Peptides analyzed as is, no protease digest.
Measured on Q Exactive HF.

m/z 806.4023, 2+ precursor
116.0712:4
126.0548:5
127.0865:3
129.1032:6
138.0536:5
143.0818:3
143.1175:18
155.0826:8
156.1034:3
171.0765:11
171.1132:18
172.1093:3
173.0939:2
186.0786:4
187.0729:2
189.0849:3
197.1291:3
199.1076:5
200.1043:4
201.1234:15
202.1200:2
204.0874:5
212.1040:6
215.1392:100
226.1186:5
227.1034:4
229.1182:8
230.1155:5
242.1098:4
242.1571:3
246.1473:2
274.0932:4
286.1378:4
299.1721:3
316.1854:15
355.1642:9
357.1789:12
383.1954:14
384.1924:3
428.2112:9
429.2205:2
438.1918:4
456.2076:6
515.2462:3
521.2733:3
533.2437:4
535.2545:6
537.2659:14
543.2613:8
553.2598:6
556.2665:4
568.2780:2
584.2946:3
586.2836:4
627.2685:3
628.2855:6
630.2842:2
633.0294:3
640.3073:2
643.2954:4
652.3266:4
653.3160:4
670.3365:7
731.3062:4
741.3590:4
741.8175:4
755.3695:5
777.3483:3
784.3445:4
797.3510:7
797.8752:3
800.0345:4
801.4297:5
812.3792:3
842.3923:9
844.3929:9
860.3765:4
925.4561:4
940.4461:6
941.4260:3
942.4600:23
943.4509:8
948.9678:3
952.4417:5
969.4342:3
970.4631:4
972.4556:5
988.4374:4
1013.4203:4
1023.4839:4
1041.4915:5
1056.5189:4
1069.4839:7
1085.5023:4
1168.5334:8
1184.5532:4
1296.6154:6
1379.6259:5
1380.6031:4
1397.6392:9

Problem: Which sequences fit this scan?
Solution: DLQAQSKGNPEQTPV
Confidence: 99%

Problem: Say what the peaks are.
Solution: 215.1392 y(2); 942.4600 b(9); 201.1234 a(2); 316.1854 y(3); 357.1789 b(3); 1397.6392 b(13); 428.2112 b(4); 229.1182 b(2); 1168.5334 b(11); 670.3365 y(6); 1296.6154 b(12); 456.2076 internal-PEQT; 553.2598 internal-PEQTP; 1379.6259 b(13)-H2O; 1056.5189 y(10); 556.2665 b(5); 643.2954 b(6); 652.3266 y(6)-H2O; 653.3160 y(6)-NH3; 797.8752 parent-NH3²⁺; 197.1291 y(2)-H2O; 584.2946 y(11)-NH3²⁺; 640.3073 b(12)-NH3²⁺

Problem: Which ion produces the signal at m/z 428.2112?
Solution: Peak at m/z 428.2112, assigned b(4): the first 4 residues (DLQA), charge 1+.

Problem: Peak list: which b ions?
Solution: b2, b3, b4, b5, b6, b9, b11, b12 and b13.

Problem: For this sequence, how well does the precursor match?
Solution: The expected m/z is 806.4023, making the error 0.0 ppm.

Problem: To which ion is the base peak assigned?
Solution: At m/z 215.1392: y(2), corresponding to the last 2 residues (PV), charge 1+.